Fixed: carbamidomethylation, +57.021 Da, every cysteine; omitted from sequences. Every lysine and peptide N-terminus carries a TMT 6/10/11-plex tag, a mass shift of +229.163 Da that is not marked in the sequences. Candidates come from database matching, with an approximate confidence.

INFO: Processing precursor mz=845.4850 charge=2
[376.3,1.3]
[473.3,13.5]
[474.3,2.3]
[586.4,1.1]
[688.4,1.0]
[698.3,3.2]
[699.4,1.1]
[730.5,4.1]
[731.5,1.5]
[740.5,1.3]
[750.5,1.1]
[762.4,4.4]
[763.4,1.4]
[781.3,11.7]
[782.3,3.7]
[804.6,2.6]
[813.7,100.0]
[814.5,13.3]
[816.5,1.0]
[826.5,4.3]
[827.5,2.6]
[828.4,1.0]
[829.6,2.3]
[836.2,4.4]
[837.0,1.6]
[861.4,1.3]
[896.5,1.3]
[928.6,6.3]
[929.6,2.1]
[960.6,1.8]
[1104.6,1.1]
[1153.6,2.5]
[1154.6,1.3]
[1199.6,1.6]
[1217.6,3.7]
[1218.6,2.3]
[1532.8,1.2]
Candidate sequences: {"VGGM[Oxidation]GDVVGSLPK": "high, 99%"}
Modifications: oxidation on M4
Elemental formula: C68[13C]8H130N16[15N]2O22S
Monoisotopic mass: 1688.9537 Da
Bonds covered: 6 of 12
Precursor neutral mass: 1688.955 Da
Residues the ladder does not order: V1-D6, G9-S10
Fragment annotation:
[376.3,1.3] = y1
[473.3,13.5] = y2
[474.3,2.3] = y2 iso1
[586.4,1.1] = y3
[688.4,1.0] = none
[698.3,3.2] = none
[699.4,1.1] = none
[730.5,4.1] = y5
[731.5,1.5] = y5 iso1
[740.5,1.3] = none
[750.5,1.1] = none
[762.4,4.4] = b6
[763.4,1.4] = b6 iso1
[781.3,11.7] = none
[782.3,3.7] = none
[804.6,2.6] = none
[813.7,100.0] = none
[814.5,13.3] = none
[816.5,1.0] = none
[826.5,4.3] = none
[827.5,2.6] = none
[828.4,1.0] = none
[829.6,2.3] = y6
[836.2,4.4] = none
[837.0,1.6] = none
[861.4,1.3] = none
[896.5,1.3] = none
[928.6,6.3] = y7
[929.6,2.1] = y7 iso1
[960.6,1.8] = b8
[1104.6,1.1] = b10
[1153.6,2.5] = none
[1154.6,1.3] = none
[1199.6,1.6] = b11-H2O
[1217.6,3.7] = b11
[1218.6,2.3] = b11 iso1
[1532.8,1.2] = none

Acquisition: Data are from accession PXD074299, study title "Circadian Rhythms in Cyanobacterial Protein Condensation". The sample originates from Synechococcus elongatus PCC 7942 = FACHB-805. Sample details: strain: PCC 7942; time: dusk; extract: insoluble pellet fraction. Digestion: trypsin. For these measurements the instrument was Orbitrap Fusion Lumos and fragmentation was done by CID. The fragment scans are low resolution (about ±0.5 m/z).